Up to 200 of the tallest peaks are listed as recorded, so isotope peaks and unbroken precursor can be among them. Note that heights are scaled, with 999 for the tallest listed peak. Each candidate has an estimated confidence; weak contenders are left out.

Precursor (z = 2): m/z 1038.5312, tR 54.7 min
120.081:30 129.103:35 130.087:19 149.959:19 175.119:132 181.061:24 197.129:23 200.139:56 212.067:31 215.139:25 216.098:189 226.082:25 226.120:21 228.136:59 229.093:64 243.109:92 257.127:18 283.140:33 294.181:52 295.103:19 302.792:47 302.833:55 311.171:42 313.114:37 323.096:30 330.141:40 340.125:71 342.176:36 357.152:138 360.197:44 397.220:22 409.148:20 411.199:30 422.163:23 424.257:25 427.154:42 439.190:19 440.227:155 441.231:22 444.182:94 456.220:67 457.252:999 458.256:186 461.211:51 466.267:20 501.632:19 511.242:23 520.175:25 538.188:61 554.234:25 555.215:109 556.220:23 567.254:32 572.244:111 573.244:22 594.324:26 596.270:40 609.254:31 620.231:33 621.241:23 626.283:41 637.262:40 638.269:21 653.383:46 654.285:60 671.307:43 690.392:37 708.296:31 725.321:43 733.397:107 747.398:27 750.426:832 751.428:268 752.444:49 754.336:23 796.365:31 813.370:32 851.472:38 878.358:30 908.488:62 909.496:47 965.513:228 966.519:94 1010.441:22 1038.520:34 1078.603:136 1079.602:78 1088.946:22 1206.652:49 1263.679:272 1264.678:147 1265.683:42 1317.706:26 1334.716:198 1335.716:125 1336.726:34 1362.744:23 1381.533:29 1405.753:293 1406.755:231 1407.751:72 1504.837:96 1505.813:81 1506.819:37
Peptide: SQNNQVAAGQLGGTPPVPGQR
Reliability: high, 99%
Elemental formula: C86H142N30O30; Mass error: -1.4 ppm; Explained intensity: 80%; Cleavages seen: 17 of 20; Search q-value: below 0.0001; Protein: Efflux pump membrane transporter (acrB, B4EU69); Neutral mass: 2075.048 Da
What each peak is: y1 = 175.119; int(PV) = 197.129; int(QV-28) = 200.139; b2 = 216.098; int(QV) = 228.136; int(NN) = 229.093; int(QN) = 243.109; int(PGQ) = 283.140; int(PPV) = 294.181; b3-17 = 313.114; b3 = 330.141; int(NQV) = 342.176; int(QNN) = 357.152; y3 = 360.197; b4-17 = 427.154; y4-17 = 440.227; y4-17+i = 441.231; b4 = 444.182; int(NNQV) = 456.220; y4 = 457.252; y4+i = 458.256; b5-18 = 554.234; b5-17 = 555.215; b5-17+i = 556.220; b5 = 572.244; b5+i = 573.244; y6 = 653.383; b6-17 = 654.285; b6 = 671.307; b7-17 = 725.321; y7-17 = 733.397; y7 = 750.426; y7+i = 751.428; b8-17 = 796.365; y8 = 851.472; y9 = 908.488; y9+i = 909.496; y10 = 965.513; y10+i = 966.519; y11 = 1078.603; y11+i = 1079.602; y12 = 1206.652; y13 = 1263.679; y13+i = 1264.678; y13+2i = 1265.683; y14-17 = 1317.706; y14 = 1334.716; y14+i = 1335.716; y14+2i = 1336.726; y15 = 1405.753; y15+i = 1406.755; y15+2i = 1407.751; y16 = 1504.837

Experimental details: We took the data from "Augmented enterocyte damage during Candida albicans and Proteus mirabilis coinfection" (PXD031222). Species in the dataset: Candida albicans and Proteus mirabilis HI4320. The sample: strain: HI4320; medium: KBM cell culture medium; treatment: none (unconditioned medium); time: 5 h. Digestion: trypsin. Tandem mass spectra were obtained on Q Exactive HF.